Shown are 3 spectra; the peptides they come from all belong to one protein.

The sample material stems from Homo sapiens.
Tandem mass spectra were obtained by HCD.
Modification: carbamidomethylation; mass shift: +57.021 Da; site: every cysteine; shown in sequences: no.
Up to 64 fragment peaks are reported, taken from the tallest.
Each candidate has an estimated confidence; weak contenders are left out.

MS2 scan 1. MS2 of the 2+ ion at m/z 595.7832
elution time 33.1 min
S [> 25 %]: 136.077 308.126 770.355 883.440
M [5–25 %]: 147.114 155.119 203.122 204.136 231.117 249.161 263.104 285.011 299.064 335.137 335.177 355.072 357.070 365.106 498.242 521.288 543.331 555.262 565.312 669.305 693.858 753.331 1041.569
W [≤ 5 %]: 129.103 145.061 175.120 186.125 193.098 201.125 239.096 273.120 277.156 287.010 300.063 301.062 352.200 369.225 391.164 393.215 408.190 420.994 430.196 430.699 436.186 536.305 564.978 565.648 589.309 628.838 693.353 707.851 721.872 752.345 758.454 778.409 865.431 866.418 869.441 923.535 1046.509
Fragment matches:
mz,ion
147.114,y1
204.136,y2
335.177,y3
498.242,y4
555.262,y5
669.305,y6
770.355,y7
883.440,y8
1046.509,y9
145.061,b2
308.126,b3
129.103,y1-H2O
186.125,y2-H2O
752.345,y7-H2O
753.331,y7-NH3
865.431,y8-H2O
866.418,y8-NH3
249.161,internal-YI-CO
273.120,internal-TNG
277.156,internal-YI
335.137,internal-NGY
436.186,internal-TNGY
136.077,immonium Y
Call: SGYITNGYMGK - almost certain

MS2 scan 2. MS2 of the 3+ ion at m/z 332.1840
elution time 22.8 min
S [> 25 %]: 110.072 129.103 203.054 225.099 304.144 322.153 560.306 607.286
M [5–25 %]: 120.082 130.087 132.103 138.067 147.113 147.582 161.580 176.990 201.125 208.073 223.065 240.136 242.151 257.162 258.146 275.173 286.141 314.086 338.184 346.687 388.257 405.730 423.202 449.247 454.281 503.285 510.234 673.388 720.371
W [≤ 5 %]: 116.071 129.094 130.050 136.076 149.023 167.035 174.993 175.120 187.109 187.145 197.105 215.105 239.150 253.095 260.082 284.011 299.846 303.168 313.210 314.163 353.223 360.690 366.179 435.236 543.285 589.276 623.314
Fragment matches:
mz,ion
147.113,y1
275.173,y2
388.257,y3
503.285,y4
560.306,y5
673.388,y6
405.730,y7^2
449.247,y8^2
322.153,b3
161.580,b3^2
435.236,b4
607.286,b6
304.144,b6^2
720.371,b7
360.690,b7^2
129.103,y1-H2O
130.087,y1-NH3
257.162,y2-H2O
258.146,y2-NH3
543.285,y5-NH3
589.276,b6-H2O
197.105,internal-SH-CO
225.099,internal-SH
242.151,internal-LQ
286.141,internal-IGD
338.184,internal-SHI
423.202,internal-HIGD
110.072,immonium H
Call: PSHIGDLQK - almost certain

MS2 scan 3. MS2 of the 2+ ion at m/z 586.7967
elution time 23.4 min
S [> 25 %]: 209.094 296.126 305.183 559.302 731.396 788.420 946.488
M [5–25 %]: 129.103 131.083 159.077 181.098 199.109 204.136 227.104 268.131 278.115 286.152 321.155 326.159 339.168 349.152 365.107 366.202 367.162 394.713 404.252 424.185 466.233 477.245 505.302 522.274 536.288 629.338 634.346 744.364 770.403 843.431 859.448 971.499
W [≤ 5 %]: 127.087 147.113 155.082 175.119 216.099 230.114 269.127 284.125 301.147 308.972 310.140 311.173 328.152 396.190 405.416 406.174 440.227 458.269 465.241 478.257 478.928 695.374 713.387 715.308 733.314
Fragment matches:
mz,ion
147.113,y1
204.136,y2
305.183,y3
404.252,y4
505.302,y5
634.346,y6
731.396,y7
366.202,y7^2
788.420,y8
394.713,y8^2
946.488,y10
522.274,y11^2
227.104,b2
129.103,y1-H2O
713.387,y7-H2O
770.403,y8-H2O
209.094,b2-H2O
296.126,b3-H2O
367.162,b4-H2O
424.185,b5-H2O
199.109,a2
127.087,internal-GP-CO
131.083,internal-SA-CO
155.082,internal-GP
159.077,internal-SA
216.099,internal-SAG
284.125,internal-GPE
310.140,internal-PET-H2O
328.152,internal-PET
Call: EPSAGPETVTGK - almost certain

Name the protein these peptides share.
FMR1-interacting protein NUFIP2 (NUFIP2, Q7Z417).

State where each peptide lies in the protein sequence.
SGYITNGYMGK (195-205), EPSAGPETVTGK (514-525), PSHIGDLQK (595-603).

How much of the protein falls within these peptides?
Coverage = 32/695 residues = 5%.